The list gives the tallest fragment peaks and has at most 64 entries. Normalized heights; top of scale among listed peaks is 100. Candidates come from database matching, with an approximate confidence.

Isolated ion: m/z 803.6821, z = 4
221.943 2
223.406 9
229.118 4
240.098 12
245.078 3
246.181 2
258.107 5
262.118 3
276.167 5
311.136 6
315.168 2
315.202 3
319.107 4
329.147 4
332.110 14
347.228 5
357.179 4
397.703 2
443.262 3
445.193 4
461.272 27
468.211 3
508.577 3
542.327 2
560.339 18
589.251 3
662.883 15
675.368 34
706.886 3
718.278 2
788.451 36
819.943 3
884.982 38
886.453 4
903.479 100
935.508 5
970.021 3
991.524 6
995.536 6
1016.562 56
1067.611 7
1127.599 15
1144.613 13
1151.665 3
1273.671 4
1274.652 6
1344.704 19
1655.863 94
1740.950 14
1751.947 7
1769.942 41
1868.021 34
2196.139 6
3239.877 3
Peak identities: 246.18 y2 | 347.23 y3 | 461.27 y4 | 560.34 y5 | 675.37 y6 | 788.45 y7 | 903.48 y8 | 1016.56 y9 | 1144.61 y10 | 1273.67 y11 | 1344.70 y12 | 1067.61 b9 | 662.88 b12 2+ | 1655.86 b15 | 884.98 b16 2+ | 1868.02 b17 | 970.02 b18 2+ | 2196.14 b20 | 443.26 y4-H2O | 542.33 y5-H2O | 886.45 y8-NH3 | 1127.60 y10-NH3 | 229.12 internal DL | 240.10 internal EQ-H2O | 245.08 internal ED | 258.11 internal EQ | 311.14 internal AEQ-H2O | 315.17 internal VNT | 329.15 internal AEQ | 332.11 internal SED | 357.18 internal QLD | 445.19 internal ISED
Putative IDs:
1. KEALRNLLESGISEDLVAEQLDLDVNTVK 99%
Modified residues: none
Share of listed intensity explained: 81%
Bond coverage: 15 of 28
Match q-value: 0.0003
Protein: Uncharacterized protein (NVIE_025170, A0A060HTJ9)
Location: 135-163
Organism: Nitrososphaera viennensis

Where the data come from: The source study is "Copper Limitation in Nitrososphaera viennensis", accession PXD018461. Biological source: Nitrososphaera viennensis EN76. The sample: strain: EN76; material: cells; treatment: copper limitation (TETA chelator); time: 13 days; extract: TRIzol protein extract. Peptides were produced with trypsin as the protease. Measured on Q Exactive Plus. Peaks come from MaxQuant's processed lists, in which most multiply charged fragments are given as 1+.